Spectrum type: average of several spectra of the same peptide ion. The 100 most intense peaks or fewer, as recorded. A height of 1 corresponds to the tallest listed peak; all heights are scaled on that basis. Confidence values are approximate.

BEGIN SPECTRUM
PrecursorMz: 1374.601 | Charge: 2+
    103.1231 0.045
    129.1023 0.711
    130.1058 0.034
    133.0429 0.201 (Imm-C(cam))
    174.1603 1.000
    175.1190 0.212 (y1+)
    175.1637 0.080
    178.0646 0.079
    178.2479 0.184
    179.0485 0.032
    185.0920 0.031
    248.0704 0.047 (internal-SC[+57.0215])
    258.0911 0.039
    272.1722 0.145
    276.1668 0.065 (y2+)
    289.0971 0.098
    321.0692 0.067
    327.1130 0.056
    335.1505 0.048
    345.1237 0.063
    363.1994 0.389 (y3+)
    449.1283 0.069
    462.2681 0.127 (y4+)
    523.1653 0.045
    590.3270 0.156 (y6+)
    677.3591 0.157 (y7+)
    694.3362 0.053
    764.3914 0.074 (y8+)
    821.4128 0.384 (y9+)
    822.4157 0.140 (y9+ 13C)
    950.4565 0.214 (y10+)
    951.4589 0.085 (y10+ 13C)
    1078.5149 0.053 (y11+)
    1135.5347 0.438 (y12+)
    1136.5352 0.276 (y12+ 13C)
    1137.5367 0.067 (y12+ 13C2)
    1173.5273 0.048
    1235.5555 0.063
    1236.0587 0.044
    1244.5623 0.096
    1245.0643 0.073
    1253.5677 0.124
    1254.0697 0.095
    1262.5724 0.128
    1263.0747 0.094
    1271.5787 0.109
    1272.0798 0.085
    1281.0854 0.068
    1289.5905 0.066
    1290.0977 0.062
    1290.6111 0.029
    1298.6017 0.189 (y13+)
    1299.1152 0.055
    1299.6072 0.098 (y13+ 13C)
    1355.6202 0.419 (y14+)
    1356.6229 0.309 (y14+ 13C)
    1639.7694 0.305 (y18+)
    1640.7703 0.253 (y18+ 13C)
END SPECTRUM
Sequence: QTSSC[+57.0215]GTGC[+57.0215]GIGGGIGYGQEGSSGAVSTR
Estimated probability: 0.99
Not ruled out: n/a
PTMs: carbamidomethylation on C5 and carbamidomethylation on C9; Formula: C107H174N36O45S2; Matched intensity: 53%; Bond coverage: 14 of 28; Residues the ladder does not order: Q1-I11, G12-I15, G24-A25

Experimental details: Taxonomy: Homo sapiens. Frag. method: HCD.